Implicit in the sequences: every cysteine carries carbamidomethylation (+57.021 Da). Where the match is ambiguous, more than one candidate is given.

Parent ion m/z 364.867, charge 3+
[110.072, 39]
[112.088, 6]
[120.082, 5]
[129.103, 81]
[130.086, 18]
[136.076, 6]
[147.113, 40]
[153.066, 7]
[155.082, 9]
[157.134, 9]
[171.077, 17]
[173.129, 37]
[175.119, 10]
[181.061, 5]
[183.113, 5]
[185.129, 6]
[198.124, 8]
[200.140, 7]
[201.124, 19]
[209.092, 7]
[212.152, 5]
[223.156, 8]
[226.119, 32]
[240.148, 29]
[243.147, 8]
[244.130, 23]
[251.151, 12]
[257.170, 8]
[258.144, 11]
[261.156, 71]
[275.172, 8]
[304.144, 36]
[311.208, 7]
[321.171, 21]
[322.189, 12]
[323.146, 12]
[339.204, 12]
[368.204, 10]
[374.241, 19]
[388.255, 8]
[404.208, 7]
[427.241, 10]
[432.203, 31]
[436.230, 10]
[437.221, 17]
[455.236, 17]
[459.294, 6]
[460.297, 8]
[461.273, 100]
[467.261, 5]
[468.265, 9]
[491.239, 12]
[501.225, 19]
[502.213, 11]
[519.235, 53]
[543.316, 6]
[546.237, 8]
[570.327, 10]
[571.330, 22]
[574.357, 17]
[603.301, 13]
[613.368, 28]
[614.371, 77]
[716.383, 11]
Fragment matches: y1 +K at 147.113, y2 +N at 261.156, y3 +L at 374.241, y4 +S at 461.273, y5 +L at 574.357, b2 +RM[Oxidation] at 304.144, b3 +Q at 432.203, b4 +S at 519.235, y1-H2O at 129.103, y1-NH3 at 130.086, y2-H2O at 243.147, y2-NH3 at 244.130, b2-CH4SO at 240.148, b3-CH4SO at 368.204, b4-CH4SO at 455.236, b4-H2O at 501.225, b4-NH3 at 502.213, a3 at 404.208, a4 at 491.239, Imm-R-NH3 at 112.088
Suggested sequence: RM[Oxidation]QSLSLNK (near certain)
PTMs: oxidation on M2
Chemical formula: C44H81N15O15S
Share of listed intensity explained: 51%
Bond coverage: 7 of 8
Protein's organism: Homo sapiens
Order not fixed by the main ion series: R1-M2

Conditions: Sample origin: Homo sapiens. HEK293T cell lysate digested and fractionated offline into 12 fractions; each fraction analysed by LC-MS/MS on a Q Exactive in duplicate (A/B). Experimental condition: strain: HEK293T; material: cells; method: Q Exactive, data-dependent MS/MS. Proteins were subjected to digestion with trypsin. Fragment ions were generated by HCD.